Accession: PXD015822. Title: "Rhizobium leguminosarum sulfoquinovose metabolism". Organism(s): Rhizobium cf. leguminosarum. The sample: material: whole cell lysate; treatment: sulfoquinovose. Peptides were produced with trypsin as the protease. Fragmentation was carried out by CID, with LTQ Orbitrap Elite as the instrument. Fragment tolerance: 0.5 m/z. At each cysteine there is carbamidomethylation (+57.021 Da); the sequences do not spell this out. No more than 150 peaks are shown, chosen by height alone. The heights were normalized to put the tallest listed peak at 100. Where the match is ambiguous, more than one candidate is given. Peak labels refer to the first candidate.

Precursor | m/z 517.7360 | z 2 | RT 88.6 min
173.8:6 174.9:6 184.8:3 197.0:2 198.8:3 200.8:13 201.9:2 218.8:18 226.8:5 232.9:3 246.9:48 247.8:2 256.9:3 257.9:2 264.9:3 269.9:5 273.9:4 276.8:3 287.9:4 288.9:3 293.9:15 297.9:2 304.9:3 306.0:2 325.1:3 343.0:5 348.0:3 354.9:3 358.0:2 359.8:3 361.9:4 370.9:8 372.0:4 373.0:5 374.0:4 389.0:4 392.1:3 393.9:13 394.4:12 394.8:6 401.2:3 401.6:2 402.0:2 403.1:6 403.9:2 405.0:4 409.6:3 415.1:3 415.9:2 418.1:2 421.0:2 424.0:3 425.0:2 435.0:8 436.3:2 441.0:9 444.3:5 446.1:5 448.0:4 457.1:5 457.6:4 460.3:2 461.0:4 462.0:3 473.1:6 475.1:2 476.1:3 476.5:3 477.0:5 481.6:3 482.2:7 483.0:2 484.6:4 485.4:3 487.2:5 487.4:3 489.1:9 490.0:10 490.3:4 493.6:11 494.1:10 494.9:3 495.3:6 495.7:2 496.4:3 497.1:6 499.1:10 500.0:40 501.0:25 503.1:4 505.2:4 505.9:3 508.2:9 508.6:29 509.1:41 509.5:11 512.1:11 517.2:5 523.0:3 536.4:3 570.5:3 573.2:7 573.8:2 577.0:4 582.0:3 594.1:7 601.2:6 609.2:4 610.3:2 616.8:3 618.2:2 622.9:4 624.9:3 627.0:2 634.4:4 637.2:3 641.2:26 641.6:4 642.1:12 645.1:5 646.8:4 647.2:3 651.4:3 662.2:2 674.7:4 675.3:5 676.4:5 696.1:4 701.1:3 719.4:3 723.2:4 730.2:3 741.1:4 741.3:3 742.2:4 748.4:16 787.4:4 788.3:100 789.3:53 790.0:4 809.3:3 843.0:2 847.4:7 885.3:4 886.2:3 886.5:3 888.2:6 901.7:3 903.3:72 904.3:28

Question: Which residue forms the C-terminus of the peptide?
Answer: Lysine (K)

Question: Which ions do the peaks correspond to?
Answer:
y2+ +FK	293.9
y3+ +F	441.0
y4+ +A	512.1
y5+ +E	641.2
y6+ +F	788.3
y7+ +D	903.3
b2+ +MD	246.9
b3+ +F	393.9
b4+ +E	523.0
b5+ +A	594.1
b7+ +FF	888.2
a2+	218.8
prec-H2O++	508.6
y6+ 13C	789.3
y7+ 13C	904.3

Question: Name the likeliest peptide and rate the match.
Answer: MDFEAFFK
Confidence: 99%

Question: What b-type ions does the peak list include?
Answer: b2, b3, b4, b5 and b7.

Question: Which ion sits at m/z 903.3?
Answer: m/z 903.3, ion y7+, the last 7 residues (DFEAFFK), charge 1+.

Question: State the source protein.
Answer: 5-aminolevulinate synthase (GGE66_004825, A0A7X0DVJ3, Rhizobium leguminosarum), residues 19 to 26 (not unique: other genes encoding it, 9).

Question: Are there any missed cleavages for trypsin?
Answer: No.